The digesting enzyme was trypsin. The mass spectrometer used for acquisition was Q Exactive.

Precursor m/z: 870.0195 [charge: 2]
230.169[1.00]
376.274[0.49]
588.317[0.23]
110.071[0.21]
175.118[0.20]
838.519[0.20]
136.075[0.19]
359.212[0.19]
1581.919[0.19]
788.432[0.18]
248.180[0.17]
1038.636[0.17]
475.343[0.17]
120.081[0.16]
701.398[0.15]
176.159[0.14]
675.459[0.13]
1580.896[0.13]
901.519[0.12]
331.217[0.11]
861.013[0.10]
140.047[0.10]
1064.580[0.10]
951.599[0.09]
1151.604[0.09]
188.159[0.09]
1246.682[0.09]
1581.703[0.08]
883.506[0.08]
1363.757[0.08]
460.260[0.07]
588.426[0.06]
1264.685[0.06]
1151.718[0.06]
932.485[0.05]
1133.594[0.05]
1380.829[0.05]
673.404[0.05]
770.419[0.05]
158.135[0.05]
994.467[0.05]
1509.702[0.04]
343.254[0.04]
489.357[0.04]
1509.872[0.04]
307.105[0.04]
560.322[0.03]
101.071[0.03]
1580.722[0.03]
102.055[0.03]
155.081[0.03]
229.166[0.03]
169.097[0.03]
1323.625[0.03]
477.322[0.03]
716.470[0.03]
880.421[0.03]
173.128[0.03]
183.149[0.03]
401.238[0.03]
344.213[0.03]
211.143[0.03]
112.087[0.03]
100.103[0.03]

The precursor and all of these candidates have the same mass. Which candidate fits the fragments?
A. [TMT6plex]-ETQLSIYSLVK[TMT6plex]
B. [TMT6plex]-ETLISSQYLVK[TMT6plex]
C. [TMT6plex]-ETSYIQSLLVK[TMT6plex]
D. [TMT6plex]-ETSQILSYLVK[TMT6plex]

Answer: A, [TMT6plex]-ETQLSIYSLVK[TMT6plex]. Matched b and y ions per candidate: 19 for A, 9 for B, 9 for C and 13 for D.

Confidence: 99%
Ion assignments:
- Imm-Q, 101.071
- Imm-E, 102.055
- Imm-Y, 136.075
- intact tag, 230.169
- a1+, 331.217
- b1+, 359.212
- y1+, 376.274
- b2+, 460.260
- y2+, 475.343
- a3+, 560.322
- b3+, 588.317
- y3+, 588.426
- a4+, 673.404
- y4+, 675.459
- b4+, 701.398
- b5-H2O+, 770.419
- b5+, 788.432
- y5+, 838.519
- prec-H2O++, 861.013
- b6-H2O+, 883.506
- b6+, 901.519
- y6+, 951.599
- y7+, 1038.636
- b7+, 1064.580
- b8-H2O+, 1133.594
- b8+, 1151.604
- y8+, 1151.718
- b9-H2O+, 1246.682
- b9+, 1264.685
- b10+, 1363.757
- y10+, 1380.829